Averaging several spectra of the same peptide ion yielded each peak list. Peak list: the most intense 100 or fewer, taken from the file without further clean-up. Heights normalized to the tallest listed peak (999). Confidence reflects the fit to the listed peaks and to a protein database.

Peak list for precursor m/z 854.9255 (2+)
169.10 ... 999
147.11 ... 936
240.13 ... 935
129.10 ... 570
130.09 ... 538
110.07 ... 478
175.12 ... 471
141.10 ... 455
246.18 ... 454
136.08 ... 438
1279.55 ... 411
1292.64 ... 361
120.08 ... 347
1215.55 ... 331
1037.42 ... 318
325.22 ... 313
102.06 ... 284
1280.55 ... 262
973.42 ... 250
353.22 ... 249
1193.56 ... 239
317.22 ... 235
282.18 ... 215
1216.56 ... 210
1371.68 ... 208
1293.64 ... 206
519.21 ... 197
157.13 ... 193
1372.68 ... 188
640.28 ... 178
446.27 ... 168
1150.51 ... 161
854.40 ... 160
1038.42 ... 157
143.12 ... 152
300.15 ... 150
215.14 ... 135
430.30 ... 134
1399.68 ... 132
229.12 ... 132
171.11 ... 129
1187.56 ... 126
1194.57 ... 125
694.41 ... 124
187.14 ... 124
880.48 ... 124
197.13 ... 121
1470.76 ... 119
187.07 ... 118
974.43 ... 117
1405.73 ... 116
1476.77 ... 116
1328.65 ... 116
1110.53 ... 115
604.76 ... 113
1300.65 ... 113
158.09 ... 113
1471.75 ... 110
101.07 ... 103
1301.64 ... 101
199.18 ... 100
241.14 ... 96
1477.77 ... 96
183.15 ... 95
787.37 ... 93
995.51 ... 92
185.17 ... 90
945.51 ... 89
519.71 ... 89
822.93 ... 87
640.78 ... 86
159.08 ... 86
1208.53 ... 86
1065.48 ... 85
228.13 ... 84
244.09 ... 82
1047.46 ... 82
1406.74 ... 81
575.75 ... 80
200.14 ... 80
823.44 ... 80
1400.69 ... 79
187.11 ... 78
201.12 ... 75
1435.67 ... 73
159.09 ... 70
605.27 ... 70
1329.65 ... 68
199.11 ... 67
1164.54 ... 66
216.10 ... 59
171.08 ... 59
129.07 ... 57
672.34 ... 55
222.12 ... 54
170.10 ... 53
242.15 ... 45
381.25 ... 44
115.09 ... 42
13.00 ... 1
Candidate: APAIVM(+15.99)DDADLELAVK with a sodium ion in place of a proton (+21.982 Da) (unlocalised)
Est. probability: 75%
Could also be: APAIVM(+15.99)DDADIELAVK and a sodium ion in place of a proton (+21.982 Da), position not fixed by the fragments 20%
Matched peaks for the leading candidate: b2 (169.10) | y1 (147.11) | b3 (240.13) | y1-H2O (129.10) | y1-NH3 (130.09) | a2 (141.10) | y2 (246.18) | b12 (1279.55) | y12-CH4SO (1292.64) | b12-CH4SO (1215.55) | b10 (1037.42) | a4 (325.22) | imm. E (102.06) | b12 isotope (1280.55) | b10-CH4SO (973.42) | b4 (353.22) | y11-CH4SO (1193.56) | y3 (317.22) | internal PAI (282.18) | b12-CH4SO isotope (1216.56) | y12-CH4SO isotope (1293.64) | b11 (1150.51) | b10 isotope (1038.42) | y4 (430.30) | b14-CH4SO (1399.68) | y11-CH4SO isotope (1194.57) | y8 (880.48) | b10-CH4SO isotope (974.43) | y13-CH4SO (1405.73) | y14-CH4SO (1476.77) | b13-CH4SO (1328.65) | y10 (1110.53) | b3 isotope (241.14) | y14-CH4SO isotope (1477.77) | y9 (995.51) | precursor-CH4SO++ (822.93) | y13-CH4SO isotope (1406.74) | precursor-CH4SO++ isotope (823.44) | b14-CH4SO isotope (1400.69) | b13-CH4SO isotope (1329.65) | b3-H2O (222.12) | b2 isotope (170.10) | internal PAIV (381.25)

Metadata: Species sampled: Escherichia coli. Tandem mass spectra were obtained by HCD.